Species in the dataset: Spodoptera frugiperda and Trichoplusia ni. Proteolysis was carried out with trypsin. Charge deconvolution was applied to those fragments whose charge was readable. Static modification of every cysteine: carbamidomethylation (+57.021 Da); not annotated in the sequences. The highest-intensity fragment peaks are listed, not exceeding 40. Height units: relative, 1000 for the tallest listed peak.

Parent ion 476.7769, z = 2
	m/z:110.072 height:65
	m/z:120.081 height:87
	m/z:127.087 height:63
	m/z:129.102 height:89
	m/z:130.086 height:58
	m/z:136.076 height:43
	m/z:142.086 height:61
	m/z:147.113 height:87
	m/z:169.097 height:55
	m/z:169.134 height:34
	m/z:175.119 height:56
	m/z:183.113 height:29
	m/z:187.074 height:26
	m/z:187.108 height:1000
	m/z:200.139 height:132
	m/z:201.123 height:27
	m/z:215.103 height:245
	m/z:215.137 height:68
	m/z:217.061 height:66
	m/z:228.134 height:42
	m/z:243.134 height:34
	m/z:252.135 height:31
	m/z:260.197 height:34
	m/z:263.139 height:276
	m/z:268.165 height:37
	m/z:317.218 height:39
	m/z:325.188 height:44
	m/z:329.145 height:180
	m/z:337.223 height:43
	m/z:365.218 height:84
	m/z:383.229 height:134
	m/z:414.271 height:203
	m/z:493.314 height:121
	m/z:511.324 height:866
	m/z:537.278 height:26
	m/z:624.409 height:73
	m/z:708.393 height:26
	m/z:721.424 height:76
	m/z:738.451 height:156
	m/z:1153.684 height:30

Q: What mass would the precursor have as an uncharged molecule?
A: The neutral mass is 951.539 Da, from (m/z − 1.00728) × 2.

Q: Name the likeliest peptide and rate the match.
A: {"DVNLPPGLK": 0.99}

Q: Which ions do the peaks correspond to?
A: y1-H2O 129.102; y1-NH3 130.086; y1 147.113; a2 187.108; internal NL-CO 200.139; b2 215.103; internal NL 228.134; internal PPG 252.135; y2 260.197; internal PGL 268.165; y3 317.218; internal NLP 325.188; b3 329.145; internal LPPG 365.218; y4 414.271; y5 511.324; y6 624.409; y7-NH3 721.424; y7 738.451

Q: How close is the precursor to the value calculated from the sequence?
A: The deviation from the calculated m/z of 476.7767 is +0.3 ppm.

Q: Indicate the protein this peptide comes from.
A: Cyclin-dependent kinase 1 (LOC118275207, A0A9R0DD62, Spodoptera frugiperda), residues 289 to 297 (not unique: other genes encoding it, 1).

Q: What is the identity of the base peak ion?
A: What appears at m/z 187.108 is a2, namely the first 2 residues (DV), charge 1+, minus CO.

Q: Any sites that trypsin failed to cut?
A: No missed cleavages.